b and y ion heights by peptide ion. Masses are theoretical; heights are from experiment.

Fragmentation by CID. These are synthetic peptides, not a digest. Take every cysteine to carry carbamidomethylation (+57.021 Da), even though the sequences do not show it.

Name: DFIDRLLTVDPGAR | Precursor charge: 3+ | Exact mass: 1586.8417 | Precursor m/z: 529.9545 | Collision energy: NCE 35
m/z;rel. int.;label
175.12;3;y(1)
200.62;11;y(4)++
258.13;3;y(5)++
263.10;26;b(2)
303.18;4;y(3)
307.67;4;y(6)++
358.19;18;y(7)++
376.19;8;b(3)
380.70;5;b(6)++
400.23;82;y(4)
414.73;6;y(8)++
437.25;57;b(7)++
471.27;5;y(9)++
487.77;21;b(8)++
491.21;1;b(4)
515.26;67;y(5)
537.30;6;b(9)++
549.32;1;y(10)++
594.82;31;b(10)++
606.84;28;y(11)++
614.33;25;y(6)
647.31;3;b(5)
663.38;100;y(12)++
715.37;60;y(7)
760.40;16;b(6)
828.46;2;y(8)
873.48;23;b(7)
974.53;7;b(8)
1073.60;2;b(9)
1188.63;3;b(10)

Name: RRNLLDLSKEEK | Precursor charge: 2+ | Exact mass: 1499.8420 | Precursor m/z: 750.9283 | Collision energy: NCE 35
m/z;rel. int.;label
276.16;7;y(2)
367.21;1;y(6)++
405.20;6;y(3)
424.72;2;y(7)++
427.25;27;b(3)
441.27;8;b(7)++
481.26;5;y(8)++
484.79;3;b(8)++
533.29;10;y(4)
537.81;9;y(9)++
540.34;19;b(4)
548.83;2;b(9)++
594.83;4;y(10)++
613.35;2;b(10)++
620.33;23;y(5)
653.42;12;b(5)
672.88;7;y(11)++
677.88;6;b(11)++
733.41;45;y(6)
768.45;12;b(6)
848.44;67;y(7)
881.53;11;b(7)
961.52;85;y(8)
968.56;8;b(8)
1074.60;100;y(9)
1096.66;3;b(9)
1225.70;22;b(10)
1354.74;14;b(11)

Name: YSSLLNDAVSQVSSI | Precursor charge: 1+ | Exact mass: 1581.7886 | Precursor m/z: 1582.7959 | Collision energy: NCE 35
m/z;rel. int.;label
564.30;1;b(5)
620.33;1;y(6)
678.35;4;b(6)
719.39;6;y(7)
790.43;13;y(8)
793.37;7;b(7)
864.41;7;b(8)
905.46;7;y(9)
963.48;32;b(9)
1019.50;13;y(10)
1050.51;8;b(10)
1132.58;14;y(11)
1178.57;36;b(11)
1277.64;100;b(12)
1332.70;4;y(13)
1364.67;28;b(13)
1451.70;24;b(14)

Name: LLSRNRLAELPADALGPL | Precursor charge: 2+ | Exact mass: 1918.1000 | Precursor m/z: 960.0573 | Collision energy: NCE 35
m/z;rel. int.;label
527.31;4;b(9)++
584.35;1;b(5)
668.39;2;y(13)++
725.41;100;y(14)++
753.41;2;y(8)
760.93;3;b(14)++
803.46;1;y(15)++
817.47;3;b(15)++
845.98;5;b(16)++
846.97;1;y(16)++
866.50;3;y(9)
894.51;2;b(17)++
903.52;10;y(17)++
924.57;2;b(8)
1053.62;3;b(9)
1166.70;2;b(10)
1449.82;1;b(13)

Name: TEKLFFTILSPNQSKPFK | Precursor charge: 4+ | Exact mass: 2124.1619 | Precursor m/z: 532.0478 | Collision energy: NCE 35
m/z;rel. int.;label
231.10;2;b(2)
359.19;2;b(3)
382.55;6;y(10)+++
383.71;3;b(6)++
391.23;1;y(3)
420.24;11;y(11)+++
434.23;6;b(7)++
453.93;8;y(12)+++
472.28;3;b(4)
473.26;25;y(8)++
490.78;17;b(8)++
502.95;2;y(13)+++
516.78;62;y(9)++
519.33;3;y(4)
547.32;6;b(9)++
573.32;100;y(10)++
590.83;6;b(10)++
606.36;1;y(5)
619.34;3;b(5)
629.86;20;y(11)++
632.36;6;y(16)+++
675.38;1;y(17)+++
680.39;12;y(12)++
766.41;5;b(6)
867.46;8;b(7)
867.97;5;b(15)++
916.50;1;b(16)++
980.55;5;b(8)

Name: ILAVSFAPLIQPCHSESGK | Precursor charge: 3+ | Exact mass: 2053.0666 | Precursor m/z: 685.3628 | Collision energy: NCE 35
m/z;rel. int.;label
227.18;9;b(2)
298.21;8;b(3)
397.28;5;b(4)
451.20;2;y(8)++
484.31;3;b(5)
515.22;2;y(9)++
631.38;3;b(6)
676.84;12;y(12)++
702.42;2;b(7)
712.35;13;y(13)++
785.89;25;y(14)++
829.40;66;y(15)++
878.94;25;y(16)++
901.38;4;y(8)
914.46;100;y(17)++
971.00;5;y(18)++
1029.44;2;y(9)

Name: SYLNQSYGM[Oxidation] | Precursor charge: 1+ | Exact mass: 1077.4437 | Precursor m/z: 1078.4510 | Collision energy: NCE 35
m/z;rel. int.;label
364.19;4;b(3)
386.14;12;y(3)
473.17;24;y(4)
478.23;6;b(4)
601.23;33;y(5)
606.29;59;b(5)
693.32;55;b(6)
715.27;62;y(6)
828.36;85;y(7)
856.38;100;b(7)
913.41;59;b(8)
991.42;3;y(8)

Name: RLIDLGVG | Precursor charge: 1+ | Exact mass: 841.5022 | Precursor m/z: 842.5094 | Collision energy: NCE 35
m/z;rel. int.;label
270.19;1;b(2)
383.28;6;b(3)
498.30;100;b(4)
611.39;7;b(5)
668.41;5;b(6)
767.48;13;b(7)

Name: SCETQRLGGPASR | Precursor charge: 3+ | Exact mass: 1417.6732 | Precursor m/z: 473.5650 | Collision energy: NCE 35
m/z;rel. int.;label
175.12;4;y(1)
215.62;3;y(4)++
244.13;2;y(5)++
248.07;23;b(2)
333.19;2;y(3)
377.11;7;b(3)
381.66;10;b(6)++
407.24;8;y(8)++
430.24;10;y(4)
438.21;17;b(7)++
466.72;7;b(8)++
487.26;15;y(5)
495.23;7;b(9)++
521.79;43;y(10)++
543.75;1;b(10)++
544.28;27;y(6)
586.31;100;y(11)++
606.22;1;b(5)
657.37;4;y(7)
666.33;2;y(12)++
762.32;1;b(6)
989.45;2;b(9)

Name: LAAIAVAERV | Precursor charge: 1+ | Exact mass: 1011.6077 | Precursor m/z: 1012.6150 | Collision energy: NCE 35
m/z;rel. int.;label
369.25;6;b(4)
403.23;2;y(3)
440.29;22;b(5)
474.27;8;y(4)
539.36;25;b(6)
573.34;8;y(5)
610.39;11;b(7)
644.37;8;y(6)
739.43;12;b(8)
757.46;8;y(7)
828.49;9;y(8)
895.54;100;b(9)
899.53;4;y(9)

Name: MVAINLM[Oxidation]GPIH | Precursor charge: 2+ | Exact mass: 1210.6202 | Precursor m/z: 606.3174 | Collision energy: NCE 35
m/z;rel. int.;label
231.12;17;b(2)
302.15;33;b(3)
342.18;2;y(6)++
366.21;12;y(3)
399.20;8;y(7)++
415.24;17;b(4)
423.24;39;y(4)
455.74;4;y(8)++
491.26;36;y(9)++
529.28;14;b(5)
540.80;14;y(10)++
570.27;45;y(5)
642.36;10;b(6)
683.35;29;y(6)
789.40;20;b(7)
797.40;100;y(7)
846.42;21;b(8)
910.48;34;y(8)
981.52;62;y(9)
1056.56;8;b(10)
1080.59;3;y(10)